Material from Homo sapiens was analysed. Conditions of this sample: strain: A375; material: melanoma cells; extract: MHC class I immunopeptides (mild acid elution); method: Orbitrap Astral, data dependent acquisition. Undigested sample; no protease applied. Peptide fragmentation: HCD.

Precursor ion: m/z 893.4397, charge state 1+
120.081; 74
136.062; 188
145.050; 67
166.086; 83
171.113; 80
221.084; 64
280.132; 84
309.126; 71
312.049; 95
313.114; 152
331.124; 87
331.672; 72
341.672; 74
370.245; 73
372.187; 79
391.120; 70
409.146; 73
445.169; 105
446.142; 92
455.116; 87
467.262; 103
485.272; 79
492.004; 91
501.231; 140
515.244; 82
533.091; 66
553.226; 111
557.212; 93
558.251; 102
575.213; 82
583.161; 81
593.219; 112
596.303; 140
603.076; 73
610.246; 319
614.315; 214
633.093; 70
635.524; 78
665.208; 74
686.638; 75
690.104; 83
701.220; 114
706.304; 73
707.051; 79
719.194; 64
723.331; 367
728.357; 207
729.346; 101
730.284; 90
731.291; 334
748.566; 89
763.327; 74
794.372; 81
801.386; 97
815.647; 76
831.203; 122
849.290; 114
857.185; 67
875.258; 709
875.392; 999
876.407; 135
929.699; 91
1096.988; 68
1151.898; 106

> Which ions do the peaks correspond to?
y1 +F = 166.086 | y2 +N = 280.132 | y5 +GSE = 553.226 | y6 +G = 610.246 | y7 +I = 723.331 | y8 +A = 794.372 | b2 +VA = 171.113 | b6 = 485.272 | b7 +E = 614.315 | b8 +N = 728.357 | y6-NH3 = 593.219 | y7-NH3 = 706.304 | b6-H2O = 467.262 | b7-H2O = 596.303 | parent-NH3 = 876.407 | int. SEN-H2O = 313.114 | int. SEN = 331.124 | F immonium = 120.081

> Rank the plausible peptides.
VAIGGSENF
Certainty: 0.99

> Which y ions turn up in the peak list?
y1, y2, y5, y6, y7 and y8.